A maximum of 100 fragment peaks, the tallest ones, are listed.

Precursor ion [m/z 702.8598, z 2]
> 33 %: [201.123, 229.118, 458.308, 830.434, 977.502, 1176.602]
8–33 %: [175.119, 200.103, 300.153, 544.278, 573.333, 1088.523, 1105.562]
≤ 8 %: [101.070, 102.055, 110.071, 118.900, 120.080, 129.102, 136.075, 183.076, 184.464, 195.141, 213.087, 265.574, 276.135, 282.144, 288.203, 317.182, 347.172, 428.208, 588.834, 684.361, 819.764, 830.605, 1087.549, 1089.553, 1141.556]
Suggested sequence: DIAQFEQDGILR (very high)
Elemental formula: C61H97N17O21
Error: +0.4 ppm
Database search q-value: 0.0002
Assignments: 977.502 y8 | 201.123 a2 | 830.434 y7 | 229.118 b2 | 458.308 y4 | 1176.602 y10 | 1105.562 y9 | 200.103 internal AQ | 573.333 y5 | 300.153 b3 | 544.278 y9-H2O++ | 175.119 y1 | 120.080 imm F | 288.203 y2 | 101.070 imm Q | 1087.549 y9-H2O | 684.361 y6-NH3 | 347.172 internal AQF | 276.135 internal QF | 282.144 b3-H2O | 102.055 imm E

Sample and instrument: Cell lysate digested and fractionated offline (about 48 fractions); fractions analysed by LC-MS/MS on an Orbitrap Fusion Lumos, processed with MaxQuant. Proteins were cut into peptides with trypsin. Instrument for these spectra: Orbitrap Fusion Lumos.